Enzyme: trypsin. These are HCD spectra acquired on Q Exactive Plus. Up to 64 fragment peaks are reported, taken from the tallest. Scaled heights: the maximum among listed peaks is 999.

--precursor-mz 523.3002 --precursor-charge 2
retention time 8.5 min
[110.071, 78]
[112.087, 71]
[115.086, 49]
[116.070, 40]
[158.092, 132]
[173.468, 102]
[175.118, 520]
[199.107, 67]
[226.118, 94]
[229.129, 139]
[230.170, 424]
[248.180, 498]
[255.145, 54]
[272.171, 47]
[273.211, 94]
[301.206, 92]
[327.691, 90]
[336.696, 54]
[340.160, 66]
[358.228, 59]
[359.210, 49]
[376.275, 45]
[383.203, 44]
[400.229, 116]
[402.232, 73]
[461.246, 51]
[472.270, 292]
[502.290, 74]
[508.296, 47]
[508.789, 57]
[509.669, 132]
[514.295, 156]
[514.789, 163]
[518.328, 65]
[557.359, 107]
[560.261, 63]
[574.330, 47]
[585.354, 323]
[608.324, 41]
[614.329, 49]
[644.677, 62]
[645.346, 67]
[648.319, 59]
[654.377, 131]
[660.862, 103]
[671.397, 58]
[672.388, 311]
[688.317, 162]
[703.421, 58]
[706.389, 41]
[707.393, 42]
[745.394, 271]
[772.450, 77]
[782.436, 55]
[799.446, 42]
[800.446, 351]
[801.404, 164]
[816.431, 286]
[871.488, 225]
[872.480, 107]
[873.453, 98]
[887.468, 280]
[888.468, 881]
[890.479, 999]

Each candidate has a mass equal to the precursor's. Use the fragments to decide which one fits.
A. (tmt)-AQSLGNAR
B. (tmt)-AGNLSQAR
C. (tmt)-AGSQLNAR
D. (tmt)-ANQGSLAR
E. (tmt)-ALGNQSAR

Which one? B, (tmt)-AGNLSQAR. Compare the matched b and y ions: 5 for A, 11 for B, 6 for C, 5 for D and 7 for E.

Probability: 0.99
Assignments: 112.087 (Imm-R-NH3), 158.092 (y1-NH3), 175.118 (y1), 229.129 (y2-NH3), 230.170 (cleaved tag), 273.211 (a1), 301.206 (b1), 358.228 (b2), 461.246 (y4), 472.270 (b3), 514.295 (precursor-H2O^2), 514.789 (precursor-NH3^2), 557.359 (a4), 574.330 (y5), 585.354 (b4), 654.377 (b5-H2O), 672.388 (b5), 745.394 (y7), 772.450 (a6), 782.436 (b6-H2O), 800.446 (b6), 871.488 (b7)